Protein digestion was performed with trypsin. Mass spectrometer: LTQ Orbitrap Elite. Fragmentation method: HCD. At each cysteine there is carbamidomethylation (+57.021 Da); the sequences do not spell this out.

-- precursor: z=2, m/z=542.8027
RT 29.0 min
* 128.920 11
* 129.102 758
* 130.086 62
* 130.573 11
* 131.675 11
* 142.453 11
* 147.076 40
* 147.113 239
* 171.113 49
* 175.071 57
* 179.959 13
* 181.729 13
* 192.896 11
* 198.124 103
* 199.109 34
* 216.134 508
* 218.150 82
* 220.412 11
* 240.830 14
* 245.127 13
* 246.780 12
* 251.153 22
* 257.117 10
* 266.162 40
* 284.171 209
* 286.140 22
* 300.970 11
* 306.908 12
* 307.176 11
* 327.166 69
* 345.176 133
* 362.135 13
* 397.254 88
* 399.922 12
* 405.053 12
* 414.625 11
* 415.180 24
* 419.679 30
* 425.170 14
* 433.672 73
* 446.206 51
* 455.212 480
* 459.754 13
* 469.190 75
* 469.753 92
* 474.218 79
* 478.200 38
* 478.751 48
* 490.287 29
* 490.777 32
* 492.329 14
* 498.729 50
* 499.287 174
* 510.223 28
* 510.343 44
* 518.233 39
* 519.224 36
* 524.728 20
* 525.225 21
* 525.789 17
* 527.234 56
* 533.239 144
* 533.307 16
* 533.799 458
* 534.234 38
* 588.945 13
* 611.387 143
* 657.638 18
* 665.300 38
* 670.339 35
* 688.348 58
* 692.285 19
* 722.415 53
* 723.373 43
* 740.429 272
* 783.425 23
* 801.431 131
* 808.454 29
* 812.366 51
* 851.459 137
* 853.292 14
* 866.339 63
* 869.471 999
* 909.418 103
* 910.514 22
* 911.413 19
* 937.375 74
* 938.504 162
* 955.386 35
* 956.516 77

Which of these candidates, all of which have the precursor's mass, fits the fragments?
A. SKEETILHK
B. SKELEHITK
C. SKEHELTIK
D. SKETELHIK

SKEETILHK, choice A.

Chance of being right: 99%
Matched peaks: 147.113 y1, 284.171 y2, 397.254 y3, 510.343 y4, 611.387 y5, 740.429 y6, 869.471 y7, 499.287 y8 2+, 216.134 b2, 345.176 b3, 474.218 b4, 688.348 b6, 801.431 b7, 469.753 b8 2+, 129.102 y1-H2O, 130.086 y1-NH3, 266.162 y2-H2O, 492.329 y4-H2O, 722.415 y6-H2O, 851.459 y7-H2O, 490.287 y8-H2O 2+, 490.777 y8-NH3 2+, 198.124 b2-H2O, 199.109 b2-NH3, 327.166 b3-H2O, 670.339 b6-H2O, 783.425 b7-H2O, 533.799 prec-H2O 2+